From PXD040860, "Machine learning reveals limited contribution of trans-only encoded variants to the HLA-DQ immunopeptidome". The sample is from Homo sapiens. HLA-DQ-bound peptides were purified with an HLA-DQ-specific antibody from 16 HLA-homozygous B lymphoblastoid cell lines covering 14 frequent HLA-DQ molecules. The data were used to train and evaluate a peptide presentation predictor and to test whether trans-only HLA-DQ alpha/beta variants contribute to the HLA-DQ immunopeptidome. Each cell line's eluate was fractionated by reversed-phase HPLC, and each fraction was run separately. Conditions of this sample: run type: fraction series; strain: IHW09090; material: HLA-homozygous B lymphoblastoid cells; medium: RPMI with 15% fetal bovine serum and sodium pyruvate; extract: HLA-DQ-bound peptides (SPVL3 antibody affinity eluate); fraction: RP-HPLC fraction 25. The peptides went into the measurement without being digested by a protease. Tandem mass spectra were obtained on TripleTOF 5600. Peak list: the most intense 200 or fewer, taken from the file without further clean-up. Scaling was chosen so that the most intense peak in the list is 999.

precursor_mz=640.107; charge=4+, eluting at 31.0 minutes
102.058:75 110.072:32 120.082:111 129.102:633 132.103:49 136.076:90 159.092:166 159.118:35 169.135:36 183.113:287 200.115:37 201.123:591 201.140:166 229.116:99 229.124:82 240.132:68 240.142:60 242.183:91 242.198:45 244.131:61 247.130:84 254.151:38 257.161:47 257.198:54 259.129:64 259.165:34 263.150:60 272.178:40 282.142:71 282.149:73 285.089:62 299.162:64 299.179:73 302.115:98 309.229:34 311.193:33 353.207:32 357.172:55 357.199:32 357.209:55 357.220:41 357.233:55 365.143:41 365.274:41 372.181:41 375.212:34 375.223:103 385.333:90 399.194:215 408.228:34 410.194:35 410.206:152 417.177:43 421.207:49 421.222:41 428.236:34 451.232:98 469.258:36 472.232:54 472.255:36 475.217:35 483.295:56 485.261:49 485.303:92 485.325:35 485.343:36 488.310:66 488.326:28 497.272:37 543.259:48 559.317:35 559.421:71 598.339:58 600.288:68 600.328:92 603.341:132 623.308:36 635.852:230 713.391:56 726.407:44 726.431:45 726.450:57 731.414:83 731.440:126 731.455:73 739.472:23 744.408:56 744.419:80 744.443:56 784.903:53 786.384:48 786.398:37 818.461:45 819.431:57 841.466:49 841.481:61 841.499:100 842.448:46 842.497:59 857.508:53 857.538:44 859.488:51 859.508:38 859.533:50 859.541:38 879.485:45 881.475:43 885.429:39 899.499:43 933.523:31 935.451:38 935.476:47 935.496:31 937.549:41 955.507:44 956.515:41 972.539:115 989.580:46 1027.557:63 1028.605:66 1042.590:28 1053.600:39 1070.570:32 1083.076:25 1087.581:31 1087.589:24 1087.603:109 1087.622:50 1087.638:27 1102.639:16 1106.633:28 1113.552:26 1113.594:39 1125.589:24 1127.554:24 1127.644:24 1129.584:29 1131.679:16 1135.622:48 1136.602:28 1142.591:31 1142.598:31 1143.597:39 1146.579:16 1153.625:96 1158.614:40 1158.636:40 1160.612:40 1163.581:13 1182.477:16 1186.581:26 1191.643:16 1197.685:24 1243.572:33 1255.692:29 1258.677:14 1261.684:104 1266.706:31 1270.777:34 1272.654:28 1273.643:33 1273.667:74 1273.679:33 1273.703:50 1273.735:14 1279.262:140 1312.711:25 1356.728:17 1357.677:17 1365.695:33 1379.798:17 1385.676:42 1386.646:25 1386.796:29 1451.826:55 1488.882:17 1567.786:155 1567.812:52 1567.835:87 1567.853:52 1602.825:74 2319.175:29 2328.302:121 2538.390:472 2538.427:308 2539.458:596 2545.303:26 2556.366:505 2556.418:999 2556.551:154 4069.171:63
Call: EVAQLKKSADTLWDIQKDLKDL [confident]
Modified residues: none
Molecular formula: C114H189N29O37
Monoisotopic mass: 2556.3799 Da
Share of listed intensity explained: 24%
Observed mass: 2556.399 Da
Residues whose order the peaks leave open: E1-V2, Q4-A9
Identified fragments: a_2 = 201.123, p-NH3(4+) = 635.852, imm W = 159.092, b_4-H2O = 410.206, y_5 = 603.341, y_6 = 731.440, y_8 = 972.539, y_9 = 1087.603, y_3 = 375.223, b_2 = 229.116, b_11-H2O = 1153.625, int KDLK = 485.303, y_2 = 247.130, a_1 = 102.058, y_10 = 1273.667, y_13 = 1602.825, b_3-H2O = 282.142, y_4 = 488.310, y_7-H2O = 841.481, y_7-H2O iso1 = 842.497, y_6-H2O = 713.391, y_12(2+) = 744.408, int DIQ = 357.172, y_3-H2O = 357.209, b_14-NH3(2+) = 784.903, b_14-H2O = 1567.812, y_7 = 859.488, b_15-NH3(2+) = 841.466, y_1 = 132.103, int WDIQ = 543.259, y_7-NH3 = 842.448, b_9-H2O = 937.549, b_9-H2O(2+) = 469.258, b_10 = 1070.570, b_12-H2O = 1266.706, y_11 = 1386.796, y_10-H2O = 1255.692, y_19(2+) = 1129.584, a_10 = 1042.590, b_19-H2O(2+) = 1083.076